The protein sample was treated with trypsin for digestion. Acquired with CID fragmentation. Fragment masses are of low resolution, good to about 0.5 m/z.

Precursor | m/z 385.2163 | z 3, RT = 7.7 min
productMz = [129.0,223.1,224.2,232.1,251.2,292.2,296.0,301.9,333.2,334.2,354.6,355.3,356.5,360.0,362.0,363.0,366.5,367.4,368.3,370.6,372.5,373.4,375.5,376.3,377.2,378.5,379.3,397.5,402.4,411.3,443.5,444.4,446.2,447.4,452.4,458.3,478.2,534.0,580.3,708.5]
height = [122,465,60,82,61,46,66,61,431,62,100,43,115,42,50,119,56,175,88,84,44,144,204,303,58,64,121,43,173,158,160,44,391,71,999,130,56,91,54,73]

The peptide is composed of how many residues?
The peptide has 11 residues.

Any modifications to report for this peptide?
The answer is no.

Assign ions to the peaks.
| m/z | ion |
|---|---|
| 223.1 | a2 |
| 232.1 | y2 |
| 251.2 | b2 |
| 333.2 | y3 |
| 354.6 | b7++ |
| 356.5 | y10+++ |
| 360.0 | y7++ |
| 402.4 | b8-H2O++ |
| 411.3 | b8++ |
| 443.5 | y9-H2O++ |
| 446.2 | y4 |
| 447.4 | y4 M+1 |
| 452.4 | y9++ |
| 534.0 | y10++ |
| 580.3 | b6 |
| 708.5 | b7 |

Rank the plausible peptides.
SYKGSGKLTGR
How sure: 99%